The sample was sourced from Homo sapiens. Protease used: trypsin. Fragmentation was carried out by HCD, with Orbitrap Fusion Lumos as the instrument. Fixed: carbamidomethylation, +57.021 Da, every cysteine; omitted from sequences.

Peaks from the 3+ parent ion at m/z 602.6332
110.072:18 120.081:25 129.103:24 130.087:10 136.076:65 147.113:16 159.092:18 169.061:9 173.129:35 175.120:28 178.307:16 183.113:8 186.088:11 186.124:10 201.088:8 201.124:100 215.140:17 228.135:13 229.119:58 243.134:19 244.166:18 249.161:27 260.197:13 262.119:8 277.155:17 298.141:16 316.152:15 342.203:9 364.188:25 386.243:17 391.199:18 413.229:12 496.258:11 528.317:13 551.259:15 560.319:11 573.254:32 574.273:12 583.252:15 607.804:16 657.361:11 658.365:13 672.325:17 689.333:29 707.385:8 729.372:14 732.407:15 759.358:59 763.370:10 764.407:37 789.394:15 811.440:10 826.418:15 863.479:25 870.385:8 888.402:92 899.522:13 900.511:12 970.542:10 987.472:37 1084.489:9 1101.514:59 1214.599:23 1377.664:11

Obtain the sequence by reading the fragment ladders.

The neutral mass is 1804.878 Da for the 3+ precursor at m/z 602.6332.

y series | from C-terminus | start H2O + H+ (19.018):
y1 175.120: +156.102 = R
y3 413.229: +238.109 = possibly H + T
y4 573.254: +160.025 = C(+57.02)
y5 672.325: +99.071 = V
y6 759.358: +87.033 = S
y7 888.402: +129.044 = E
y8 987.472: +99.070 = V
y9 1101.514: +114.042 = N
y10 1214.599: +113.085 = L/I
y11 1377.664: +163.065 = Y
Last y ion to MH+: 428.22 = a gap, not read here

b series, reading in from the N-terminus, initial value a proton (1.007):
b2 229.119: +228.112 = possibly D + L/I, or E + V, or M + P
b3 316.152: +87.033 = S

Across the two ladders, b 316.152 to the complement of y 1377.664: 113.08 = L/I

Partial sequence: [228.112 Da]SLYLNVESVC[238.109 Da]R. I and L are not distinguished.

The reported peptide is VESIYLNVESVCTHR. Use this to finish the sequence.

- VE: calculated 228.111, observed 228.112
- TH: calculated 238.107, observed 238.109
Total: 1804.878 Da calculated, 1804.878 Da from the precursor.

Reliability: very high
Interpreted peaks: 175.120 -> y1, 413.229 -> y3, 573.254 -> y4, 672.325 -> y5, 759.358 -> y6, 888.402 -> y7, 987.472 -> y8, 1101.514 -> y9, 551.259 -> y9 2+, 1214.599 -> y10, 607.804 -> y10 2+, 1377.664 -> y11, 689.333 -> y11 2+, 789.394 -> y13 2+, 229.119 -> b2, 316.152 -> b3, 870.385 -> y7-H2O, 1084.489 -> y9-NH3, 298.141 -> b3-H2O, 201.124 -> a2, 228.135 -> internal LN, 249.161 -> internal IY-CO, 277.155 -> internal IY, 364.188 -> internal SIY, 391.199 -> internal YLN, 110.072 -> imm H, 136.076 -> imm Y